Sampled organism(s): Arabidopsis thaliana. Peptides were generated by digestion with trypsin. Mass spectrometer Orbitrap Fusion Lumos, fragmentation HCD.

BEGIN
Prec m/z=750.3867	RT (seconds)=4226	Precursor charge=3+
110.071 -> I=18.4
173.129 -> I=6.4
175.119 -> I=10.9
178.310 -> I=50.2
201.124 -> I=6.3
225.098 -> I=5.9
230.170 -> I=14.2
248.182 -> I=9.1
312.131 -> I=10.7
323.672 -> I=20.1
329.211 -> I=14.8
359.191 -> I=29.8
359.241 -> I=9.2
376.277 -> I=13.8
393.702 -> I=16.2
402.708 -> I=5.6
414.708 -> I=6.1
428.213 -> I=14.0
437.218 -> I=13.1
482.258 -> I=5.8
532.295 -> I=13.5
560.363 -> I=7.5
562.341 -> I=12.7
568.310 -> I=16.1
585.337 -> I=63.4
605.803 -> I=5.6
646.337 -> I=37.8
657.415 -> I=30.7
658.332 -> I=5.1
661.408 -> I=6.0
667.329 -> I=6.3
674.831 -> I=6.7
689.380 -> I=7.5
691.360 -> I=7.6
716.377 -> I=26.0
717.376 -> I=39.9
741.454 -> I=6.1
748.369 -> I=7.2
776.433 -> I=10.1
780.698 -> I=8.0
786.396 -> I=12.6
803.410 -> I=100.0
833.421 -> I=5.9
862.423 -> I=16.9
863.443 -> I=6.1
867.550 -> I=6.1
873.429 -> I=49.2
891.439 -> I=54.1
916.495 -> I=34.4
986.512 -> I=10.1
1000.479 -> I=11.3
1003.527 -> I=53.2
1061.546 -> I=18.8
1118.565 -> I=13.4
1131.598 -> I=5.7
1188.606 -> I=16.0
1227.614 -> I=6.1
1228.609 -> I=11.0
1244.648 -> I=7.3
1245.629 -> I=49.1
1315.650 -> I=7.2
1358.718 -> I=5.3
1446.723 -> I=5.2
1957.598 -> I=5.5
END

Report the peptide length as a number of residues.
It contains 20 residues.

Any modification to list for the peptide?
Yes. Mods: a TMT 6/10/11-plex tag on the N-terminus.

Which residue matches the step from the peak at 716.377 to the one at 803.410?
Gap: 87.033 | Match: serine (S) | Residue mass: 87.032

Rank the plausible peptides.
(+229.16)-TSNNASSLGGQSISMPEALR - very high

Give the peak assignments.
int. SL-28 173.129 | y1 175.119 | int. SL 201.124 | intact tag 230.170 | int. ASSL 359.191 | y3 359.241 | b3 532.295 | y5-17 568.310 | y5 585.337 | b4 646.337 | a5 689.380 | y6 716.377 | b5 717.376 | b6-18 786.396 | y7 803.410 | a7 863.443 | b7-18 873.429 | b7 891.439 | y8 916.495 | b8-18 986.512 | y9 1003.527 | b9 1061.546 | b10 1118.565 | y11 1188.606 | y12-18 1227.614 | b11-18 1228.609 | y12 1245.629 | b12-18 1315.650 | y13 1358.718

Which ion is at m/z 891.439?
m/z 891.439: b7, the first 7 residues (TSNNASS), charge 1+.

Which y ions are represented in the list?
y1, y3, y5, y6, y7, y8, y9, y11, y12 and y13.

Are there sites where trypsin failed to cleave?
None.

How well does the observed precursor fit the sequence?
The calculated m/z is 750.3846, so the error is +2.8 ppm.